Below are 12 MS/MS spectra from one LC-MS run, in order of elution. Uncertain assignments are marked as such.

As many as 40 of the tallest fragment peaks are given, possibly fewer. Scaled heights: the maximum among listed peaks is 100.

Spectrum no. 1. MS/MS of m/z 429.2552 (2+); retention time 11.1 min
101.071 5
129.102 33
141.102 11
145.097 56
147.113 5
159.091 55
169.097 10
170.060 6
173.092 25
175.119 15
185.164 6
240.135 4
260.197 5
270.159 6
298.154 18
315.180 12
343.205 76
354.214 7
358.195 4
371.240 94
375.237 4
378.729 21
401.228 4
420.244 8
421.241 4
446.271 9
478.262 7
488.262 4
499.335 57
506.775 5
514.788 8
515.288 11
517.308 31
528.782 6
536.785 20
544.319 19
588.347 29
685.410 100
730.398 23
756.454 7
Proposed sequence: TAWKPVR
Match probability: 0.99
Alternatives: n/a
Mods: none
Molecular formula: C40H64N12O9
Precursor error: +4.6 ppm
Cleavages seen: 5 of 6
Neutral mass: 856.496 Da
Order not fixed by the main ion series: P5-V6
Peak labels: 175.119 = y1, 371.240 = y3, 499.335 = y4, 685.410 = y5, 756.454 = y6, 378.729 = y6²⁺, 173.092 = b2, 354.214 = y3-NH3, 145.097 = a2, 420.244 = precursor-H2O²⁺, 315.180 = int(WK), 159.091 = imm. W
Likely also present: TAPAAALSR, charge 2, m/z 429.25; its peaks: 375.237 = y3, 446.271 = y4, 517.308 = y5, 588.347 = y6

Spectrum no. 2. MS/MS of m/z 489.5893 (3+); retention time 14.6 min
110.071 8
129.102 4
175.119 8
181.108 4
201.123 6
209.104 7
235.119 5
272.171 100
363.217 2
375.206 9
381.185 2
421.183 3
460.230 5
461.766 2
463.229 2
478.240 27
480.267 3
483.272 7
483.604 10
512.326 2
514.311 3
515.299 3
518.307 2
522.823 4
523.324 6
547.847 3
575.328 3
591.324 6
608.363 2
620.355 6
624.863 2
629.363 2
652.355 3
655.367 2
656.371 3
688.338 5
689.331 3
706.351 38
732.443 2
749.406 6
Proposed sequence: CDVNISLRPHGQK
Match probability: 0.90
Alternatives: n/a
Mods: none
Molecular formula: C61H103N21O19S
Precursor error: +0.1 ppm
Cleavages seen: 4 of 12
Neutral mass: 1465.746 Da
Order not fixed by the main ion series: C1-D2, S6-K13
Peak labels: 461.766 = y8²⁺, 518.307 = y9²⁺, 575.328 = y10²⁺, 624.863 = y11²⁺, 129.102 = y1-H2O, 110.071 = imm. H

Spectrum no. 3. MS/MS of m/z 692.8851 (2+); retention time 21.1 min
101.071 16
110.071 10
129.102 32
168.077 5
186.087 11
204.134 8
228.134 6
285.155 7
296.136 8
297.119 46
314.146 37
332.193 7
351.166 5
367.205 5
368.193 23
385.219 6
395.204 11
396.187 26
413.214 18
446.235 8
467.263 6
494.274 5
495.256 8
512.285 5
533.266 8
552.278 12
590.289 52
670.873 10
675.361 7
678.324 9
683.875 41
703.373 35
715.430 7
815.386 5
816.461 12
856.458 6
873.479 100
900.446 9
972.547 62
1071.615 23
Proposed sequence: QGQVVGLIGSNGAGK
Match probability: 0.99
Alternatives: n/a
Mods: none
Molecular formula: C58H101N19O20
Precursor error: +6.2 ppm
Cleavages seen: 11 of 14
Neutral mass: 1383.756 Da
Order not fixed by the main ion series: Q1-G2, G12-A13, G14-K15
Peak labels: 204.134 = y2, 332.193 = y4, 446.235 = y5, 533.266 = y6, 590.289 = y7, 703.373 = y8, 816.461 = y9, 873.479 = y10, 972.547 = y11, 1071.615 = y12, 186.087 = b2, 314.146 = b3, 413.214 = b4, 512.285 = b5, 129.102 = y1-H2O, 856.458 = y10-NH3, 168.077 = b2-H2O, 296.136 = b3-H2O, 297.119 = b3-NH3, 395.204 = b4-H2O, 396.187 = b4-NH3, 494.274 = b5-H2O, 495.256 = b5-NH3, 552.278 = b6-NH3, 101.071 = a1, 385.219 = a4, 683.875 = precursor-H2O²⁺, 228.134 = int(QV), 285.155 = int(GQV)

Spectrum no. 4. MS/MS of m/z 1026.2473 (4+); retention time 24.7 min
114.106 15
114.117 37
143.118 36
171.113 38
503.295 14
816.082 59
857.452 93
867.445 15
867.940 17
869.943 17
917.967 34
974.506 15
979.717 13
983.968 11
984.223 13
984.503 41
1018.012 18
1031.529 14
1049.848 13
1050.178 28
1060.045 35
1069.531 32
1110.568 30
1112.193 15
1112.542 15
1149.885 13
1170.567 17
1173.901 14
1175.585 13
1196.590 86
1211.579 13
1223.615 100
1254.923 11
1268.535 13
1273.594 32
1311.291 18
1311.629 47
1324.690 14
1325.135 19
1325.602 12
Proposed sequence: AVLGENANWAGKNESDPETGNLTGSLEGRDTEVQGKTTR
Match probability: 0.90
Alternatives: n/a
Mods: none
Molecular formula: C169H273N53O66
Precursor error: -0.8 ppm
Cleavages seen: 12 of 38
Neutral mass: 4100.960 Da
Order not fixed by the main ion series: A1-V2, G4-E5, N6-A7, N8-W9, A10-D16, P17-E18, G24-R39
Peak labels: 867.445 = y16²⁺, 917.967 = y17²⁺, 974.506 = y18²⁺, 1031.529 = y19²⁺, 1060.045 = y20²⁺, 1110.568 = y21²⁺, 1223.615 = y23²⁺, 816.082 = y23³⁺, 1049.848 = y30³⁺, 1149.885 = y32³⁺, 1211.579 = y34³⁺, 1273.594 = y36³⁺, 1311.291 = y37³⁺, 171.113 = b2, 143.118 = a2, 867.940 = y16²⁺ isotope, 1050.178 = y30³⁺ isotope, 1311.629 = y37³⁺ isotope
Likely also present: FREVLPDPDTPAPDQVTR, charge 2, m/z 1027.02; its peaks: 503.295 = y4, 857.452 = b7, 1069.531 = b9, 1196.590 = y11

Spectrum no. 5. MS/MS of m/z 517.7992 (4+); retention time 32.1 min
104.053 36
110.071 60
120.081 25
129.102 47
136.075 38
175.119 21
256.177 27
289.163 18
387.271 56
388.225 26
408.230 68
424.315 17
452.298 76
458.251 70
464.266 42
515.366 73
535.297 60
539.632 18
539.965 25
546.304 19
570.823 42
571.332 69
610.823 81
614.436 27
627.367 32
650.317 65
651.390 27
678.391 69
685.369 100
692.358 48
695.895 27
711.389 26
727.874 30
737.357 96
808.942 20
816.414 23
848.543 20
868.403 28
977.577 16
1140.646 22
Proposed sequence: RVPVPEHIYEYAVKLVR
Match probability: 0.99
Alternatives: n/a
Mods: none
Molecular formula: C97H154N26O24
Precursor error: +2.3 ppm
Cleavages seen: 12 of 16
Neutral mass: 2067.168 Da
Order not fixed by the main ion series: R1-V2, P3-V4, P5-E6, L15-V16
Peak labels: 175.119 = y1, 387.271 = y3, 515.366 = y4, 614.436 = y5, 977.577 = y8, 1140.646 = y9, 570.823 = y9²⁺, 627.367 = y10²⁺, 695.895 = y11²⁺, 464.266 = y11³⁺, 808.942 = y13²⁺, 539.632 = y13³⁺, 256.177 = b2, 452.298 = b4, 678.391 = b6, 408.230 = b7²⁺, 546.304 = b9²⁺, 610.823 = b10²⁺, 692.358 = b11²⁺, 727.874 = b12²⁺, 120.081 = b2-NH3²⁺, 110.071 = imm. H, 136.075 = imm. Y, 539.965 = y13³⁺ isotope
Likely also present: RGPFLNMSDFVNR, charge 3, m/z 518.26; its peaks: 289.163 = y2, 458.251 = b4, 535.297 = y4, 571.332 = b5, 737.357 = y6, 816.414 = b7, 868.403 = y7

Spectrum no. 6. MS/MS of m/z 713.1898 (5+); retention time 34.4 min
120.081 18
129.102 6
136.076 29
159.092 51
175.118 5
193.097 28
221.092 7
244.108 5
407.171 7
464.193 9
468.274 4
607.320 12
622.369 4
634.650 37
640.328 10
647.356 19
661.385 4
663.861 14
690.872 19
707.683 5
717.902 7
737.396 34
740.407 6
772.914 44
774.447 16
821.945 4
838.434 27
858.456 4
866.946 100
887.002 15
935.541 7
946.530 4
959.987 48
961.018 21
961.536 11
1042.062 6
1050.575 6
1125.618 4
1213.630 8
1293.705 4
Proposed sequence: TGKWHLVNRLQTLPAGFYVSPAYSTLLEGSKK
Match probability: 0.90
Alternatives: n/a
Mods: none
Molecular formula: C165H257N43O45
Precursor error: -0.5 ppm
Cleavages seen: 9 of 31
Neutral mass: 3560.913 Da
Order not fixed by the main ion series: T1-T12, P14-G16, P21-A22, Y23-L26, L27-K32
Peak labels: 661.385 = y6, 1125.618 = y10, 1293.705 = y12, 647.356 = y12²⁺, 690.872 = y13²⁺, 740.407 = y14²⁺, 821.945 = y15²⁺, 717.902 = b12²⁺, 774.447 = b13²⁺, 887.002 = b16²⁺, 1042.062 = b18²⁺, 129.102 = y1-H2O, 120.081 = imm. F, 136.076 = imm. Y, 159.092 = imm. W
Likely also present: GYWGMAFLYDQGKYGVKR, charge 3, m/z 713.69; its peaks: 175.118 = y1, 221.092 = b2, 407.171 = b3, 464.193 = b4, 622.369 = y5, 935.541 = y8, 1050.575 = y9, 1213.630 = y10

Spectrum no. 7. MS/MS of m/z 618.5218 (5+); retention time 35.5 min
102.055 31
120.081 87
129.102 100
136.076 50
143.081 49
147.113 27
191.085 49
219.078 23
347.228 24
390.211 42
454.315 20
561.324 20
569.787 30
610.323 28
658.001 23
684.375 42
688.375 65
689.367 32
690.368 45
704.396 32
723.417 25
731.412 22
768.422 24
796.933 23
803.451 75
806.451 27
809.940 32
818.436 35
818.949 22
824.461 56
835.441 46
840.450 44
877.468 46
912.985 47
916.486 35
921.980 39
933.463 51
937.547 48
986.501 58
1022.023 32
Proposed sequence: SMANGLRELKHELLSYEAIDNGNSVTVK
Match probability: 0.90
Alternatives: n/a
Mods: none
Molecular formula: C132H218N38O45S
Precursor error: +2.2 ppm
Cleavages seen: 11 of 27
Neutral mass: 3087.573 Da
Order not fixed by the main ion series: S1-M2, A3-L14, G22-V25, T26-V27
Peak labels: 147.113 = y1, 347.228 = y3, 704.396 = y7, 818.436 = y8, 933.463 = y9, 219.078 = b2, 796.933 = b14²⁺, 840.450 = b15²⁺, 921.980 = b16²⁺, 986.501 = b17²⁺, 658.001 = b17³⁺, 1022.023 = b18²⁺, 129.102 = y1-H2O, 610.323 = b11-H2O²⁺, 191.085 = a2, 102.055 = imm. E, 136.076 = imm. Y

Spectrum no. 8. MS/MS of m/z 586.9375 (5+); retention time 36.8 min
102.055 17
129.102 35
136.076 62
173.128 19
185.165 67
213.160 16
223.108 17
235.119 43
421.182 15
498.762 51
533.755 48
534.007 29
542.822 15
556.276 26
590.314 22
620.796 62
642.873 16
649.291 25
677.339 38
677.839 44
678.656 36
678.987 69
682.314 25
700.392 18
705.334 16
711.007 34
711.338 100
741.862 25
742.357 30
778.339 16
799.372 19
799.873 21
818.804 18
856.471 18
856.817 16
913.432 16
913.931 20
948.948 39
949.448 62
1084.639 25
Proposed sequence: YSILEGGSRIPFIVKWPGVIKPGTTSK
Match probability: 0.60
Alternatives: n/a
Neutral mass: 2929.651 Da
Peak labels: 590.314 = y6, 1084.639 = y11, 542.822 = y11²⁺, 818.804 = y23³⁺, 129.102 = y1-H2O, 700.392 = y7-H2O, 223.108 = a2, 102.055 = imm. E, 136.076 = imm. Y

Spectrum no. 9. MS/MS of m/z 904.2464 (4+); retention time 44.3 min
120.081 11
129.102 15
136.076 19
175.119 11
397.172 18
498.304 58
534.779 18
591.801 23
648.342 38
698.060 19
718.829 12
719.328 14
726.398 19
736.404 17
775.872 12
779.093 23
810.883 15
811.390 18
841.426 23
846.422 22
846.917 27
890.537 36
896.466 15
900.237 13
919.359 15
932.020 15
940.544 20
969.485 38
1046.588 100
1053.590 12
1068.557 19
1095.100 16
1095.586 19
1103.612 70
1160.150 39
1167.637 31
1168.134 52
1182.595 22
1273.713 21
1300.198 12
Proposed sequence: FYPLMKGLMTLDSNPVPIKAALAMRGDIQPGIR
Match probability: 0.60
Alternatives: n/a
Neutral mass: 3612.956 Da
Peak labels: 175.119 = y1, 1182.595 = b10, 591.801 = b10²⁺, 648.342 = b11²⁺, 120.081 = imm. F, 136.076 = imm. Y

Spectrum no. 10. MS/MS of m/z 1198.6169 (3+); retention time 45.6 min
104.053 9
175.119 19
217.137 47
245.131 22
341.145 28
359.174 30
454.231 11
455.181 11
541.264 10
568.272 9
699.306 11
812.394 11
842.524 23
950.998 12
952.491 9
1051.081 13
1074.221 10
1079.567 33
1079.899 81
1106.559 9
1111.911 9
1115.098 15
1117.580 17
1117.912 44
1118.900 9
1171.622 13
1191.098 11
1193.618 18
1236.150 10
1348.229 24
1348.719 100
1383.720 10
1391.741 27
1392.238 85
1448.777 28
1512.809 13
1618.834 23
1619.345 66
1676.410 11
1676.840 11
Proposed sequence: MINPDQLSPEQIQSIRTWAEEGLDLNAIQKR
Match probability: 0.60
Alternatives: n/a
Neutral mass: 3592.829 Da
Peak labels: 175.119 = y1, 842.524 = y7, 1348.229 = y23²⁺, 1391.741 = y24²⁺, 245.131 = b2, 359.174 = b3, 699.306 = b6, 812.394 = b7, 1676.840 = b15-H2O, 217.137 = a2, 341.145 = int(PDQ), 454.231 = int(PDQL), 541.264 = int(PDQLS), 104.053 = imm. M, 1392.238 = y24²⁺ isotope

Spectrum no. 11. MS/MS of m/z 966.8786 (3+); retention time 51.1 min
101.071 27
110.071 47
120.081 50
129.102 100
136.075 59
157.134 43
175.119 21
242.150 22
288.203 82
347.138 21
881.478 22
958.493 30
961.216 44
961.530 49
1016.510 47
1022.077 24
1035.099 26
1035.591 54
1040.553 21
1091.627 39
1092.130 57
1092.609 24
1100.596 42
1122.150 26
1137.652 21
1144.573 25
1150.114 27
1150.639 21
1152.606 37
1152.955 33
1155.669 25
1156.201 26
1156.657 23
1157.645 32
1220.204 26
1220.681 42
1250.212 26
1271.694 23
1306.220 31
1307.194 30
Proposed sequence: MNTLEKLYLALRDLSPAVELPKDLR
Match probability: 0.90
Alternatives: n/a
Mods: none
Molecular formula: C130H220N34O38S
Precursor error: +3.1 ppm
Cleavages seen: 8 of 24
Neutral mass: 2897.614 Da
Order not fixed by the main ion series: M1-T3, Y8-S15, P16-D23
Peak labels: 175.119 = y1, 288.203 = y2, 1137.652 = y10, 1035.099 = y18²⁺, 1091.627 = y19²⁺, 1155.669 = y20²⁺, 1220.204 = y21²⁺, 347.138 = b3, 881.478 = b15²⁺, 1306.220 = b23²⁺, 961.216 = precursor-NH3³⁺, 136.075 = imm. Y, 1092.130 = y19²⁺ isotope

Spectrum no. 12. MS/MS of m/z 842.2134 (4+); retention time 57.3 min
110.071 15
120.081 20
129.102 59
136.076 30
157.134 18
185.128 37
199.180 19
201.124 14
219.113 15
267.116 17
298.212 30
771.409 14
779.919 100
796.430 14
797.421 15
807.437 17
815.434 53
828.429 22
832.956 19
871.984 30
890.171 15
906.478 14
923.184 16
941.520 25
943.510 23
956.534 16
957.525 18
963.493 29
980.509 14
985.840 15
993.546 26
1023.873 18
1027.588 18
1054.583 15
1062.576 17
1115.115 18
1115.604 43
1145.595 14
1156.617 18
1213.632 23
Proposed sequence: IALIEYKDGEKSYILAPTGLQVGMKVESGQK
Match probability: 0.90
Alternatives: n/a
Mods: none
Molecular formula: C151H249N37O47S
Precursor error: +8.7 ppm
Cleavages seen: 10 of 30
Neutral mass: 3364.824 Da
Order not fixed by the main ion series: I1-A2, E5-D8, G9-I14, P17-Q21, M24-K31
Peak labels: 906.478 = y8, 963.493 = y9, 1062.576 = y10, 779.919 = y15²⁺, 815.434 = y16²⁺, 871.984 = y17²⁺, 807.437 = y23³⁺, 985.840 = y27³⁺, 185.128 = b2, 298.212 = b3, 129.102 = y1-H2O, 771.409 = y15-NH3²⁺, 157.134 = a2, 136.076 = imm. Y

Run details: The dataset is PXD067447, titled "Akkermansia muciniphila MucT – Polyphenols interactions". The sample is from Akkermansia muciniphila ATCC BAA-835. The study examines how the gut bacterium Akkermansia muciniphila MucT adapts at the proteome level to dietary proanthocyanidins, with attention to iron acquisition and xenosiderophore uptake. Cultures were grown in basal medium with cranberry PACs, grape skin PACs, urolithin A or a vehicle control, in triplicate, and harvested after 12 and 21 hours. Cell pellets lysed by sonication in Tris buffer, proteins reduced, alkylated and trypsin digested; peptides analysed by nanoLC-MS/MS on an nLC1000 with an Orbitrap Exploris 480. Sample conditions: strain: MucT (ATCC BAA-835); material: cells; medium: basal medium; treatment: vehicle control; time: 21 h. The proteins had been digested by trypsin. Instrument and fragmentation method: Orbitrap Exploris 480, HCD.